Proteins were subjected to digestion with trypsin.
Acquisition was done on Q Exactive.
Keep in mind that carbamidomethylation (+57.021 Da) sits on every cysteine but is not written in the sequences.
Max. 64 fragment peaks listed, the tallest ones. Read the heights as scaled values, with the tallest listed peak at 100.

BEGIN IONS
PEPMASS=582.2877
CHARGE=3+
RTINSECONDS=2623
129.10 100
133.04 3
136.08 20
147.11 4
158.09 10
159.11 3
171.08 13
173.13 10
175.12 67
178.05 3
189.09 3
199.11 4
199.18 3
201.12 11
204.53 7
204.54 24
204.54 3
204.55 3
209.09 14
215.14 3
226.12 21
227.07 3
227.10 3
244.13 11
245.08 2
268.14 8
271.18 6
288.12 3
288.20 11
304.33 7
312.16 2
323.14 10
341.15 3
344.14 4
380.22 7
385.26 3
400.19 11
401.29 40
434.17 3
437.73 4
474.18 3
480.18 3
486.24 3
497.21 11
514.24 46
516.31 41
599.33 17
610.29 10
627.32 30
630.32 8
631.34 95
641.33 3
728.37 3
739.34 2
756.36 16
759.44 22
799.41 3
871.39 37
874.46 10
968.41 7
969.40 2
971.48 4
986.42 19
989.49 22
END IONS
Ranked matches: {"QRDNLEDDKDDLIR": 0.99}
PTMs: none; Bond coverage: 11 of 13; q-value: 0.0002; Observed mass: 1743.841 Da; Order not shown by the fragments: Q1-D3
Interpreted peaks:
  158.09 y1-NH3
  175.12 y1
  227.07 internal-ED-H2O
  244.13 internal-DK
  245.08 internal-ED
  268.14 b2-NH3
  271.18 y2-NH3
  288.20 y2
  344.14 internal-DDL
  380.22 y6 2+
  400.19 b3
  401.29 y3
  437.73 y7 2+
  474.18 internal-DDKD
  486.24 y8-H2O 2+
  497.21 b4-NH3
  514.24 b4
  516.31 y4
  599.33 a5
  610.29 b5-NH3
  627.32 b5
  631.34 y5
  728.37 a6
  739.34 b6-NH3
  756.36 b6
  759.44 y6
  871.39 b7
  874.46 y7
  968.41 b8-H2O
  969.40 b8-NH3
  971.48 y8-H2O
  986.42 b8
  989.49 y8